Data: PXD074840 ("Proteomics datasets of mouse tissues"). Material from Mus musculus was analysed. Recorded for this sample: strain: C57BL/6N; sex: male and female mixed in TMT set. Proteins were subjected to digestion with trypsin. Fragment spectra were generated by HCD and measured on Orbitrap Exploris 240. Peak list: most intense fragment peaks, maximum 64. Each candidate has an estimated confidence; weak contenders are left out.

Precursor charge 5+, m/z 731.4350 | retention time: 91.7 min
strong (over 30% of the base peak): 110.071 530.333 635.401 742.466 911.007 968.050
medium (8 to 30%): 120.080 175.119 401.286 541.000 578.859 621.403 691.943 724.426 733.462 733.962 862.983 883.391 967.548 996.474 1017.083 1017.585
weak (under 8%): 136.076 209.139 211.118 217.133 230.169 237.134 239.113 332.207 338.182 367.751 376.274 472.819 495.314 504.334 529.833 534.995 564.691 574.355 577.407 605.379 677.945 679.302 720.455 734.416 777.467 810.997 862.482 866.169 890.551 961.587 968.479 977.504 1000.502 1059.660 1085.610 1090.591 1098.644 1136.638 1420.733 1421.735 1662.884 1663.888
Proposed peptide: [TMT6plex]-K[TMT6plex]FPLDPLITHVLPFEK[TMT6plex]INEAFDLLR (99%)
PTMs: a TMT 6/10/11-plex tag on the N-terminus, a TMT 6/10/11-plex tag on K1 and a TMT 6/10/11-plex tag on K16
Error: +0.6 ppm
Cleavages seen: 17 of 24
Taxon: Mus musculus
Measured neutral mass: 3652.139 Da
Order not shown by the fragments: K1-F2, P3-L4, F14-E15, N18-E19, A20-D22
Peaks accounted for: 110.07 = immonium H | 120.08 = immonium F | 175.12 = y1+ | 209.14 = int HV-CO | 211.12 = int TH-CO | 230.17 = whole tag | 237.13 = int HV | 239.11 = int TH | 338.18 = int THV | 367.75 = b2++ | 401.29 = y3+ | 472.82 = b4++ | 530.33 = b5++ | 541.00 = b10+++ | 578.86 = b6++ | 635.40 = b7++ | 691.94 = b8++ | 724.43 = y10++ | 733.46 = b9-H2O++ | 733.96 = b9-H2O++ 13C | 734.42 = y6+ | 742.47 = b9++ | 811.00 = b10++ | 862.48 = y12++ | 862.98 = y12++ 13C | 911.01 = y13++ | 967.55 = y14++ | 968.05 = y14++ 13C | 977.50 = y8+ | 1017.08 = y15++ | 1017.59 = y15++ 13C | 1059.66 = b5+ | 1085.61 = y16++ | 1090.59 = y9+